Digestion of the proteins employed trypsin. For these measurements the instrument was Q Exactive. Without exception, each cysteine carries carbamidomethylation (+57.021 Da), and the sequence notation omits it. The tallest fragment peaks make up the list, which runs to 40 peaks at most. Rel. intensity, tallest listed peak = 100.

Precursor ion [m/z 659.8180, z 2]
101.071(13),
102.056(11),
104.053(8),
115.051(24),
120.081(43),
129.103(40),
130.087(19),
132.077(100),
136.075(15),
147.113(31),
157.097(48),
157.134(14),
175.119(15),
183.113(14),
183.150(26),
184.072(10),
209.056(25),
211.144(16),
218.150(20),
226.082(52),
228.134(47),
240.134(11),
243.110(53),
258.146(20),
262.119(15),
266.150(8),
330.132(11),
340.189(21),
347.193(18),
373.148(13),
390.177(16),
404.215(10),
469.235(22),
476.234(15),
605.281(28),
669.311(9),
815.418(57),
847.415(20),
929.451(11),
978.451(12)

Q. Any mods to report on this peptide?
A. Negative.

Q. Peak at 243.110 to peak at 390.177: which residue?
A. The observed gap, 147.067, agrees with the residue mass of phenylalanine (F), 147.068.

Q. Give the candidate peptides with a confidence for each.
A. NQFNPIEEAEK
Estimated confidence: 0.99

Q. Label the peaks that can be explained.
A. y7 (815.418); b2 (243.110); b2-NH3 (226.082); imm F (120.081); y1-H2O (129.103); y1 (147.113); y5 (605.281); internal PIE (340.189); y2-H2O (258.146); y1-NH3 (130.087); y3 (347.193); b3 (390.177); y4 (476.234); imm Q (101.071); b3-NH3 (373.148); imm E (102.056); y8 (929.451); internal EEA (330.132); internal PIEEAE (669.311)
Likely also present: VGAIMGVTADADAK (2+), giving b2 (157.097); y2 (218.150); b3 (228.134); y4 (404.215); y9 (847.415); y10 (978.451)